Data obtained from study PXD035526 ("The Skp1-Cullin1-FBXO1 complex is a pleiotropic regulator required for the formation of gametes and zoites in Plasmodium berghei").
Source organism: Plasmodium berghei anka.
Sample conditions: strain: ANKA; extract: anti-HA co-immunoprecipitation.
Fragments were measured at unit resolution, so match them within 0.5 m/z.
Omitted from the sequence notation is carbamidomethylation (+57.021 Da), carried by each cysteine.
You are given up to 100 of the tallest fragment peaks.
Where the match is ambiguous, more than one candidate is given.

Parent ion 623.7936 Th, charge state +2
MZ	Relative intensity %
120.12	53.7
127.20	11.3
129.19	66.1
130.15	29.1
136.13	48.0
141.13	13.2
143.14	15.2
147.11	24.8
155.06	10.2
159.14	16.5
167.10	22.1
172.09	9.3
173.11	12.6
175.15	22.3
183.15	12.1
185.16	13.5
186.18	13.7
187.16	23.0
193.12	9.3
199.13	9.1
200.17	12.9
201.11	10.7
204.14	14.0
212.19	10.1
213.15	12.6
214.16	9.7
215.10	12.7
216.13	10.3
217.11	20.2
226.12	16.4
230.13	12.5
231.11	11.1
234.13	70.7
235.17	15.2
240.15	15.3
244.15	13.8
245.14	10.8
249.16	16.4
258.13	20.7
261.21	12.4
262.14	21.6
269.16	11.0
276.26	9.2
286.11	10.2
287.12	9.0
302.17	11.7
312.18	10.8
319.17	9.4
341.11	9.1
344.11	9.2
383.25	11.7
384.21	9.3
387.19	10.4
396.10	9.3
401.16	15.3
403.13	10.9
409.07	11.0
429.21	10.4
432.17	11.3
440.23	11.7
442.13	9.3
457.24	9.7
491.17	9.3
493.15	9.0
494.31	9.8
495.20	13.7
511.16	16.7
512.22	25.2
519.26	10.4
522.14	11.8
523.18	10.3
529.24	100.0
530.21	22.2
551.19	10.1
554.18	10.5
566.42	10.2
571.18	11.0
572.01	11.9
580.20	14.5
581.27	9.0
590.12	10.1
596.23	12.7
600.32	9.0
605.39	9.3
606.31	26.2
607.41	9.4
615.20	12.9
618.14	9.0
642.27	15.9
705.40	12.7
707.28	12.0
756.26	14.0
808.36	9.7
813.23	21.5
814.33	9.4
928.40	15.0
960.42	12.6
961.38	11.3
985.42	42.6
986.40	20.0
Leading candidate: NFGN(deam)GNLPGNNK
Conf.: 0.99
Could also be: none found
Modifications: deamidation on N4
Elemental formula: C52H79N17O19
Calculated mass: 1245.5738 Da
Error: -0.9 ppm
Observed mass: 1245.573 Da
Residues whose order the peaks leave open: N1-F2, N4-G5, G9-N10
Fragment ions: imm(F) = 120.12, y1-H2O = 129.19, y1 = 147.11, a2 = 234.13, b2-H2O or y2-NH3 = 244.15, y2 = 261.21, b2 = 262.14, b3-NH3 = 302.17, b3 = 319.17, y4 = 432.17, b5 = 491.17, y5-NH3 = 512.22, y5 = 529.24, y5 isotope = 530.21, y6 = 642.27, y9 = 928.40, y10 = 985.42